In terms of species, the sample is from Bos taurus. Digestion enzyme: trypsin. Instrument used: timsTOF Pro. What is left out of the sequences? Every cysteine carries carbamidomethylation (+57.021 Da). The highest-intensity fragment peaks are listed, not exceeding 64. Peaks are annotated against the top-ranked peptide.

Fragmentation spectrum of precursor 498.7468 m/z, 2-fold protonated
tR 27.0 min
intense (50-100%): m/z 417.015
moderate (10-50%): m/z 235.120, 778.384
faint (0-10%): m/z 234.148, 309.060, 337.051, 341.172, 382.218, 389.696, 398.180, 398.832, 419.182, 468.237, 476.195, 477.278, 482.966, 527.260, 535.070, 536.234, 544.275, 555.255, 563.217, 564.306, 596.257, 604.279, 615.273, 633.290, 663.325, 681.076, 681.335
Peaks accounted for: y(2) +SK at 234.148; y(4) +YF at 544.275; y(5) +H at 681.335; y(5)++ at 341.172; y(6) +P at 778.384; y(6)++ at 389.696; y(5)-H2O at 663.325; internal PHY at 398.180
Rank 1: AFPHYFSK, 99%
Precursor error: -7.5 ppm; Matched intensity: 27%; Bonds covered: 4 of 7; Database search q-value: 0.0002; Order taken from the database: A1-F2, Y5-F6, S7-K8